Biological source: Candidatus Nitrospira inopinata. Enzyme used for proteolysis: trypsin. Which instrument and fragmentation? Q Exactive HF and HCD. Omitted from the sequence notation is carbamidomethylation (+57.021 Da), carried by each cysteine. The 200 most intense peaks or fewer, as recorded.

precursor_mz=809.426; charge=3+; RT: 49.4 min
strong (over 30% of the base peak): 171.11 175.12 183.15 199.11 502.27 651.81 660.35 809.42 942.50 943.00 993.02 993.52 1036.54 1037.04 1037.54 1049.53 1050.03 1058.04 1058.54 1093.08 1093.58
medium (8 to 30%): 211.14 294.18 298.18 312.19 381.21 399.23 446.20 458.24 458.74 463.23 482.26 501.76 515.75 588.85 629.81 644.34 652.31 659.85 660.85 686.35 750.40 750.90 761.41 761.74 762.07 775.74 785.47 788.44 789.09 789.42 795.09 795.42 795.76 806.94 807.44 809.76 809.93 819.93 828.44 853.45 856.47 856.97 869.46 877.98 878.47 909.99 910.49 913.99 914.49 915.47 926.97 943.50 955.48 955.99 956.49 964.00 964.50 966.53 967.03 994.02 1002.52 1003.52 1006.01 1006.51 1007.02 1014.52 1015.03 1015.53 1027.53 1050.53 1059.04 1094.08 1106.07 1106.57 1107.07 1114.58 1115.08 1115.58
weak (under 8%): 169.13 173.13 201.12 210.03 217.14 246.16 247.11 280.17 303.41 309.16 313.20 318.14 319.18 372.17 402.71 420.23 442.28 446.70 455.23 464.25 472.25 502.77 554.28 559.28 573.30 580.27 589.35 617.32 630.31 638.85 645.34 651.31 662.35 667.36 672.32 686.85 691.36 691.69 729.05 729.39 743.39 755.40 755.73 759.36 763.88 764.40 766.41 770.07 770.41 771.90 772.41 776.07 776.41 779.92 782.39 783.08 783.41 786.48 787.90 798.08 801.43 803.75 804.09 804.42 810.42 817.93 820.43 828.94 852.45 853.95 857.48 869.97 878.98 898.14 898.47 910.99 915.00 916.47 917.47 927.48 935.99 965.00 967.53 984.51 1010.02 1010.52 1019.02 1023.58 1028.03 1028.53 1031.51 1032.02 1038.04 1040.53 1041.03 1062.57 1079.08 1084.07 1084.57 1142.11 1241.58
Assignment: TPLSTGDVLK(carb)IVEDRDATPAER, probability 0.80
Assigned peaks:
175.12  y1
472.25  y4
573.30  y5
644.34  y6
759.36  y7
915.47  y8
458.24  y8++
515.75  y9++
580.27  y10++
629.81  y11++
686.35  y12++
771.90  y13++
828.44  y14++
877.98  y15++
964.00  y17++
1014.52  y18++
1058.04  y19++
1114.58  y20++
743.39  y20+++
775.74  y21+++
199.11  b2
312.19  b3
399.23  b4
672.32  b7
455.23  y4-NH3
1241.58  y11-NH3
819.93  y14-NH3++
869.46  y15-NH3++
926.97  y16-NH3++
955.48  y17-NH3++
1006.01  y18-NH3++
1049.53  y19-NH3++
1106.07  y20-NH3++
294.18  b3-H2O
381.21  b4-H2O
482.26  b5-H2O
171.11  a2
803.75  parent-NH3+++
809.42  parent+++
173.13  int. LS-CO
183.15  int. PL-CO
201.12  int. LS
211.14  int. PL
280.17  int. PLS-H2O
298.18  int. PLS
313.20  b3 13C
458.74  y8++ 13C
630.31  y11++ 13C
645.34  y6 13C
686.85  y12++ 13C
772.41  y13++ 13C
776.07  y21+++ 13C
776.41  y21+++ 13C2
804.09  parent-NH3+++ 13C
804.42  parent-NH3+++ 13C2
809.76  parent+++ 13C
820.43  y14-NH3++ 13C
828.94  y14++ 13C
869.97  y15-NH3++ 13C
878.47  y15++ 13C
878.98  y15++ 13C2
916.47  y8 13C
917.47  y8 13C2
927.48  y16-NH3++ 13C
955.99  y17-NH3++ 13C
956.49  y17-NH3++ 13C2
964.50  y17++ 13C
965.00  y17++ 13C2
1006.51  y18-NH3++ 13C
1007.02  y18-NH3++ 13C2
1015.03  y18++ 13C
1015.53  y18++ 13C2
1050.03  y19-NH3++ 13C
1050.53  y19-NH3++ 13C2
1058.54  y19++ 13C
1059.04  y19++ 13C2
1106.57  y20-NH3++ 13C
1107.07  y20-NH3++ 13C2
1115.08  y20++ 13C
1115.58  y20++ 13C2